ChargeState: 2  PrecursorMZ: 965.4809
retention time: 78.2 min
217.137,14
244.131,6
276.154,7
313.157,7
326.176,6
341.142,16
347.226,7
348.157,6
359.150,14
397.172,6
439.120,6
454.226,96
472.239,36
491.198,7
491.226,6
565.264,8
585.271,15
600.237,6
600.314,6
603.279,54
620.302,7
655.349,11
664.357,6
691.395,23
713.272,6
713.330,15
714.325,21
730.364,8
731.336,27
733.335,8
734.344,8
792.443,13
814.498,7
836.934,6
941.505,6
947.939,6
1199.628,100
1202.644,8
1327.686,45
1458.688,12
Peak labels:
- 347.226: y(3)
- 691.395: y(7)
- 792.443: y(8)
- 1199.628: y(11)
- 600.314: y(11) 2+
- 1327.686: y(12)
- 836.934: y(15) 2+
- 472.239: b(5)
- 603.279: b(6)
- 731.336: b(7)
- 341.142: b(4)-H2O
- 454.226: b(5)-H2O
- 585.271: b(6)-H2O
- 713.330: b(7)-H2O
Leading candidate: DAATIMQPYFTSSGLVTK
Certainty: probable
PTMs: none | Theoretical neutral mass: 1928.9554 Da | Share of listed intensity explained: 68% | Bonds covered: 7 of 17 | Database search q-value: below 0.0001 | Neutral mass: 1928.947 Da

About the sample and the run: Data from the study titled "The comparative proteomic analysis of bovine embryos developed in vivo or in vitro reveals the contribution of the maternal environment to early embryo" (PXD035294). Sample organism: Bos taurus. Digested with trypsin. Instrument of acquisition: timsTOF.